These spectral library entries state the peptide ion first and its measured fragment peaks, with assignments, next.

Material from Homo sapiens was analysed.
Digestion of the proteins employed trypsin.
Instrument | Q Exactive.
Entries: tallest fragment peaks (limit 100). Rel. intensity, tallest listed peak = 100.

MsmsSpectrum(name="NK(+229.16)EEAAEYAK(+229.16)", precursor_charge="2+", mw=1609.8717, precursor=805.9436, peaks=[(110.071, 12), (117.183, 4), (159.133, 10), (175.119, 9), (176.159, 15), (188.159, 18), (230.170, 100, "intact tag"), (247.197, 5), (248.180, 5), (273.212, 9), (313.759, 4), (316.217, 6), (331.217, 6), (332.324, 4), (344.213, 14), (361.238, 6), (361.259, 4), (376.275, 19, "y1"), (447.311, 9, "y2"), (472.308, 12, "b2"), (491.640, 4), (520.178, 4), (547.274, 5), (573.357, 6, "a3"), (583.339, 6, "b3-H2O"), (601.349, 9, "b3"), (610.377, 9, "y3"), (646.382, 4), (730.394, 9, "b4"), (773.435, 5), (810.463, 5, "y5"), (872.463, 8, "b6"), (1002.513, 9), (1010.529, 5, "y7"), (1165.576, 6), (1340.851, 5), (1453.741, 16)])
Reliability: 99%

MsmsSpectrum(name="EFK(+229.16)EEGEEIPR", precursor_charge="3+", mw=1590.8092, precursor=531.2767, peaks=[(110.071, 3), (112.087, 8, "imm R-NH3"), (114.055, 4), (115.050, 3), (115.086, 7), (116.070, 9), (120.081, 23, "imm F"), (136.076, 10), (139.086, 3), (140.082, 10), (141.066, 6), (143.117, 3), (147.112, 6), (156.114, 3), (158.092, 14, "y1-NH3"), (159.076, 5), (167.117, 6), (168.101, 5), (169.060, 5), (172.060, 3), (175.119, 49, "y1"), (176.159, 7), (181.097, 3), (183.112, 3), (187.071, 20), (188.159, 5), (195.076, 6), (195.113, 14), (197.056, 3), (197.128, 4), (201.087, 3), (205.097, 5), (209.092, 3), (212.139, 9), (213.087, 3), (215.066, 7), (215.139, 5), (217.082, 4), (222.123, 4), (229.082, 3), (230.170, 67, "intact tag"), (231.097, 6), (240.134, 6), (241.081, 15), (243.133, 4), (244.149, 8), (245.077, 7), (248.181, 14), (255.145, 56, "y2-NH3"), (258.144, 3), (259.092, 8), (262.160, 8), (270.108, 3), (272.171, 48, "y2"), (274.160, 15), (276.170, 4), (286.160, 31), (291.160, 3), (292.164, 4), (298.103, 12, "internal-EEG-H2O"), (304.161, 4), (316.114, 21, "internal-EEG"), (331.217, 35), (343.255, 3), (358.209, 3), (359.212, 100), (368.231, 3, "y3-NH3"), (373.208, 12, "b4-H2O^2"), (376.240, 3), (376.275, 14), (382.213, 9, "b4^2"), (385.255, 27, "y3"), (409.135, 3), (427.146, 5), (445.157, 4, "internal-EEGE"), (462.266, 4), (478.286, 33), (487.308, 4), (488.272, 3), (496.287, 5, "y4-H2O"), (506.281, 55), (513.274, 3), (514.298, 28, "y4"), (523.307, 40), (574.334, 3), (591.369, 5), (625.334, 3, "y5-H2O"), (634.376, 21, "b3"), (643.342, 9, "y5"), (682.353, 4, "y6-H2O"), (687.414, 6), (700.361, 42, "y6"), (717.414, 4), (745.406, 4, "b4-H2O"), (763.416, 4, "b4"), (811.394, 9, "y7-H2O"), (829.404, 20, "y7"), (888.492, 4), (940.437, 6, "y8-H2O"), (958.445, 10, "y8")])
Reliability: 99%

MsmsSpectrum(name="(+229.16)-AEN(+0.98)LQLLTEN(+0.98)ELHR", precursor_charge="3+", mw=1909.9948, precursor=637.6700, peaks=[(110.071, 11, "imm H"), (112.086, 2, "imm R-NH3"), (116.070, 3), (120.081, 32), (136.075, 6), (141.102, 3), (147.113, 5), (148.060, 2), (155.081, 3), (155.117, 3), (158.092, 3, "y1-NH3"), (167.081, 3), (169.060, 2), (175.119, 20, "y1"), (175.156, 3), (176.159, 4), (183.112, 4), (184.096, 3), (185.092, 11), (187.107, 4), (188.159, 3), (197.128, 6), (199.071, 3), (200.139, 9), (201.123, 5), (211.107, 3), (213.086, 35), (214.118, 2), (215.138, 3), (218.150, 12), (228.134, 3), (230.170, 38, "intact tag"), (241.081, 3), (243.134, 3), (247.128, 4), (258.108, 2), (261.144, 3), (266.113, 3), (270.108, 7), (284.123, 4), (288.202, 2), (295.150, 2, "y2-NH3"), (301.207, 4, "b1"), (301.243, 7), (312.155, 5), (313.151, 2), (315.259, 4), (329.238, 9), (331.216, 7), (341.145, 4), (343.253, 8), (345.197, 3), (376.275, 12), (381.140, 4), (402.255, 2, "a2"), (412.218, 2), (425.262, 2, "y3"), (426.198, 5), (430.228, 4), (430.250, 4, "b2"), (433.297, 3), (444.265, 25), (444.301, 4), (456.338, 2), (487.250, 12), (513.359, 2), (515.338, 3), (527.375, 4), (539.376, 2), (541.354, 5), (543.333, 7), (544.294, 3), (545.276, 31, "b3"), (554.303, 10, "y4"), (557.385, 7), (586.375, 6), (598.283, 4), (603.337, 3), (614.326, 4), (616.294, 6), (628.425, 4), (630.364, 2, "a4"), (658.359, 100, "b4"), (669.332, 7, "y5"), (690.396, 2), (719.367, 2), (729.378, 2), (729.435, 5), (743.448, 10), (757.427, 18), (759.411, 4), (780.358, 2, "y6-H2O"), (786.417, 13, "b5"), (812.470, 4), (843.420, 4), (890.434, 2), (899.419, 3, "y7"), (969.499, 6), (997.550, 2), (1118.580, 2)])
Reliability: 99%

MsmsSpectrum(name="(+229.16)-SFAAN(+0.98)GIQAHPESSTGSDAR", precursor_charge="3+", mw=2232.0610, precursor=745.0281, peaks=[(110.071, 100, "imm H"), (112.087, 4, "imm R-NH3"), (114.066, 5), (115.086, 3), (116.070, 4), (120.080, 3, "imm F"), (136.075, 2), (136.087, 2), (145.061, 3, "internal-GS"), (155.081, 2), (158.092, 10, "y1-NH3"), (159.076, 2, "internal-TG"), (166.061, 2), (172.108, 2, "internal-QA-CO"), (175.119, 24, "y1"), (175.156, 3), (176.159, 6), (179.048, 3), (181.108, 8, "internal-AH-CO"), (186.124, 2), (187.070, 3, "internal-AN(+0.98)"), (187.107, 2), (188.159, 5), (192.076, 3), (199.107, 8, "internal-PE-CO"), (200.103, 2, "internal-QA"), (209.103, 4, "internal-AH"), (211.118, 2), (227.102, 12, "internal-PE"), (229.129, 8, "y2-NH3"), (229.166, 2), (230.170, 42, "intact tag"), (235.118, 6, "internal-HP"), (242.149, 3, "internal-IQ"), (244.092, 2, "internal-AN(+0.98)G"), (246.155, 90, "y2"), (260.087, 2, "internal-GSD"), (286.140, 2, "internal-N(+0.98)GI"), (289.207, 4, "a1"), (296.124, 3, "internal-PES-H2O"), (299.171, 2, "internal-GIQ"), (314.134, 6, "internal-PES"), (317.201, 13, "b1"), (331.217, 3), (343.124, 2), (344.248, 7), (346.150, 5), (359.212, 4), (361.135, 2, "internal-TGSD"), (376.275, 13), (383.155, 3), (436.275, 6, "a2"), (464.269, 18, "b2"), (466.194, 2), (475.344, 2), (480.313, 2), (484.203, 2), (488.210, 2, "y5-NH3"), (505.236, 2, "y5"), (507.312, 7, "a3"), (535.306, 34, "b3"), (551.349, 2), (578.347, 4, "a4"), (602.297, 9), (603.402, 3), (606.286, 3, "y6"), (606.343, 36, "b4"), (624.351, 3), (673.333, 2), (675.363, 2), (693.314, 5, "y7"), (718.429, 2), (721.370, 39, "b5"), (732.278, 2), (743.284, 2), (750.396, 8, "a6"), (761.293, 4), (772.401, 2), (777.391, 2), (778.391, 63, "b6"), (780.344, 18, "y8"), (863.480, 11, "a7"), (880.343, 2), (887.430, 7), (888.532, 2), (891.377, 2, "y9-H2O"), (891.475, 24, "b7"), (908.500, 2), (909.387, 7, "y9"), (988.430, 7, "y10-H2O"), (991.542, 5, "a8"), (1006.440, 48, "y10"), (1015.487, 2), (1019.533, 21, "b8"), (1062.573, 3, "a9"), (1090.570, 10, "b9"), (1143.500, 3, "y11"), (1214.534, 2, "y12"), (1331.706, 3), (1332.691, 3)])
Reliability: 99%

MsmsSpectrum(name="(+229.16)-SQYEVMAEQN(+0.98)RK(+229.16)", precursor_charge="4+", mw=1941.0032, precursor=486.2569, peaks=[(110.071, 10), (112.086, 4, "imm R-NH3"), (115.086, 3), (119.049, 8), (120.081, 5), (136.076, 100, "imm Y"), (155.081, 3), (155.118, 12), (158.092, 4), (159.091, 7), (173.092, 5, "internal-AE-CO"), (175.090, 9, "internal-MA-CO"), (175.119, 15), (175.156, 4), (176.159, 8), (183.113, 5), (188.159, 8), (201.087, 4, "internal-AE"), (201.123, 4, "internal-EV-CO"), (203.085, 6, "internal-MA"), (203.121, 9, "internal-VM-CO"), (208.097, 13), (229.118, 3, "internal-EV"), (230.170, 70, "intact tag"), (231.116, 5, "internal-VM"), (235.119, 5), (240.097, 3), (247.108, 3), (248.180, 3), (258.178, 4, "y2-NH3^2"), (266.692, 22, "y2^2"), (272.066, 4), (272.135, 4, "internal-N(+0.98)R"), (279.681, 12), (282.155, 3), (289.207, 9, "a1"), (290.145, 4), (299.191, 7), (301.202, 8), (315.692, 3, "y3-NH3^2"), (316.218, 3), (317.202, 43, "b1"), (324.205, 21, "y3^2"), (329.238, 3), (332.127, 3, "internal-MAE"), (334.228, 18), (345.197, 4), (357.223, 3), (358.228, 5), (374.251, 4), (375.249, 5), (376.275, 42, "y1"), (388.234, 14, "y4^2"), (390.209, 4), (399.255, 3), (417.265, 26, "a2"), (418.205, 3), (427.250, 10, "b2-H2O"), (433.251, 4), (434.245, 3), (445.260, 94, "b2"), (447.312, 6), (452.755, 4, "y5^2"), (458.280, 16), (463.307, 6), (473.327, 5), (474.242, 5), (488.274, 21, "y6^2"), (515.349, 10, "y2-NH3"), (527.269, 3), (532.377, 4, "y2"), (543.370, 3), (553.794, 28, "y7^2"), (563.300, 5), (571.364, 11), (580.328, 30, "a3"), (591.296, 5, "b3-NH3"), (603.328, 12, "y8^2"), (605.381, 3), (608.323, 38, "b3"), (618.284, 3), (624.320, 8), (630.378, 11, "y3-NH3"), (647.404, 4, "y3"), (684.448, 4), (703.310, 6), (709.370, 19, "a4"), (737.365, 46, "b4"), (741.409, 3), (746.362, 4), (749.322, 6), (758.437, 3, "y4-NH3"), (791.324, 4), (818.416, 7, "b5-H2O"), (836.434, 6, "b5"), (848.393, 4), (948.459, 3), (949.452, 7), (1047.524, 3), (1048.526, 5)])
Reliability: 99%